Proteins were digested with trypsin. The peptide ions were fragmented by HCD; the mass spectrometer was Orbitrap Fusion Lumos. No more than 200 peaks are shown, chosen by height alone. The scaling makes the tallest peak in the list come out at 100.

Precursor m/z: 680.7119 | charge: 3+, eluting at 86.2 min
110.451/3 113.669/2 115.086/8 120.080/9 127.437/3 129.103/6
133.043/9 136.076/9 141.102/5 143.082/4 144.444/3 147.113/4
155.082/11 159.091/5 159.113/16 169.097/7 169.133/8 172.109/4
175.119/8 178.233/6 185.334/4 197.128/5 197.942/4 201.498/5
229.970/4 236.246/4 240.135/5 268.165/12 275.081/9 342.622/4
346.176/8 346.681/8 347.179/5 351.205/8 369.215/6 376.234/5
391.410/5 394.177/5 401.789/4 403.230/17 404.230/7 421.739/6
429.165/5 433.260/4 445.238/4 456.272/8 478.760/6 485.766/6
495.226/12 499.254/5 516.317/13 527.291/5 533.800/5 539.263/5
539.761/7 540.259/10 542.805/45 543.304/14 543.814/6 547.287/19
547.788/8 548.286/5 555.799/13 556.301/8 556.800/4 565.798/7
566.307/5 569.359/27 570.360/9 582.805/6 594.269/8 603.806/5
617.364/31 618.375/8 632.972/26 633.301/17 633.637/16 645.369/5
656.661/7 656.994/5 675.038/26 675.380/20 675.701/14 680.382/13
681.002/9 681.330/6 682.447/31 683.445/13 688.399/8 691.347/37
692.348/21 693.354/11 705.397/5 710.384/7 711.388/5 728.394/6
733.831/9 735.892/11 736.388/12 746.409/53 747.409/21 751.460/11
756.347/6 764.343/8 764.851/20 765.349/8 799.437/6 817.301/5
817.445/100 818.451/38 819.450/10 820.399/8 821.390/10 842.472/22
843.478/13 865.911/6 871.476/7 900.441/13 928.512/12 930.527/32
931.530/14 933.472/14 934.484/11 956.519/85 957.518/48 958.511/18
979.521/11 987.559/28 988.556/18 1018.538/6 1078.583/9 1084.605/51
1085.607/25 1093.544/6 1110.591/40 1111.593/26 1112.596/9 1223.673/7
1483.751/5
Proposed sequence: RWLLLC(+57.02)NPGLAETIVER [almost certain]
Mods: carbamidomethylation on C6 | Chemical formula: C91H150N26O25S | Theoretical neutral mass: 2039.0986 Da | Share of listed intensity explained: 59% | Bond coverage: 13 of 16 | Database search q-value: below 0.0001 | Observed mass: 2039.114 Da
Peak labels:
* 175.119 = y(1)
* 403.230 = y(3)
* 516.317 = y(4)
* 617.364 = y(5)
* 746.409 = y(6)
* 817.445 = y(7)
* 930.527 = y(8)
* 987.559 = y(9)
* 1084.605 = y(10)
* 542.805 = y(10)^2
* 736.388 = y(13)^2
* 456.272 = b(3)
* 569.359 = b(4)
* 682.447 = b(5)
* 842.472 = b(6)
* 421.739 = b(6)^2
* 956.519 = b(7)
* 478.760 = b(7)^2
* 527.291 = b(8)^2
* 1110.591 = b(9)
* 555.799 = b(9)^2
* 1223.673 = b(10)
* 728.394 = y(6)-18
* 799.437 = y(7)-18
* 485.766 = y(9)-17^2
* 533.800 = y(10)-18^2
* 547.287 = b(9)-17^2
* 675.038 = p-17^3
* 155.082 = PG internal
* 268.165 = PGL internal
* 275.081 = C(+57.02)N internal
* 133.043 = immonium C(cam)
* 159.091 = immonium W
* 404.230 = y(3) isotope
* 543.304 = y(10)^2 isotope
* 547.788 = b(9)-17^2 isotope
* 548.286 = b(9)-17^2 2nd isotope
* 556.301 = b(9)^2 isotope
* 556.800 = b(9)^2 2nd isotope
* 570.360 = b(4) isotope
* 683.445 = b(5) isotope
* 747.409 = y(6) isotope
* 818.451 = y(7) isotope
* 819.450 = y(7) 2nd isotope
* 843.478 = b(6) isotope
* 931.530 = y(8) isotope
* 957.518 = b(7) isotope
* 988.556 = y(9) isotope
* 1085.607 = y(10) isotope
* 1111.593 = b(9) isotope
* 1112.596 = b(9) 2nd isotope